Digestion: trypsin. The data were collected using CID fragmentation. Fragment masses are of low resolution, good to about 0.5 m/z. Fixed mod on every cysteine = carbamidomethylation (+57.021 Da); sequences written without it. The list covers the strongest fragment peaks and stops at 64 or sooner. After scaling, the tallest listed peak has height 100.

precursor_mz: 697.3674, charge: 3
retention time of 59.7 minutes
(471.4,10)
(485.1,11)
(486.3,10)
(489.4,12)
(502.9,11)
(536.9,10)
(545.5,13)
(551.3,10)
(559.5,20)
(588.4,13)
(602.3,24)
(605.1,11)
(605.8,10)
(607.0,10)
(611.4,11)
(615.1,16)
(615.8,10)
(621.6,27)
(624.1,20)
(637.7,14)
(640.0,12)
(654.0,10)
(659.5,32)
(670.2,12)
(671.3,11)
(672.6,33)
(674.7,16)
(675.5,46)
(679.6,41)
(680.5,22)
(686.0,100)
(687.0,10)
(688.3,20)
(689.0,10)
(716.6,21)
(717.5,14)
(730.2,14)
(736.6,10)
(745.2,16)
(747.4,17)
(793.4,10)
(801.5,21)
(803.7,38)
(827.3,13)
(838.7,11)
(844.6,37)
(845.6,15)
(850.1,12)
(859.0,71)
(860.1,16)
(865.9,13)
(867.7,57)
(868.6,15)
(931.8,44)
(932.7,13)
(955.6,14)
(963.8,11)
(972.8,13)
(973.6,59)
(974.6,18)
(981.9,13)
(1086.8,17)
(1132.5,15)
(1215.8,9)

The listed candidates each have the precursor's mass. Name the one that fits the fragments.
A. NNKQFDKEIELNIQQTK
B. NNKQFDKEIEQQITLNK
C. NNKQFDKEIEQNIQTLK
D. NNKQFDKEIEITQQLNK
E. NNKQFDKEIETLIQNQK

C, that is, NNKQFDKEIEQNIQTLK.

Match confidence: very high, 99%
Assignments: 471.4 (y4-H2O), 489.4 (y4), 502.9 (b8++), 559.5 (b9++), 602.3 (y5), 624.1 (b10++), 659.5 (y16+++), 672.6 (y11++), 688.3 (b11++), 716.6 (y6), 730.2 (y12++), 745.2 (b12++), 747.4 (b6), 801.5 (b13++), 803.7 (y13++), 844.6 (y7), 845.6 (y7 iso1), 867.7 (y14++), 931.8 (y15++), 972.8 (b16++), 973.6 (y8), 974.6 (y8 iso1), 1086.8 (y9), 1215.8 (y10)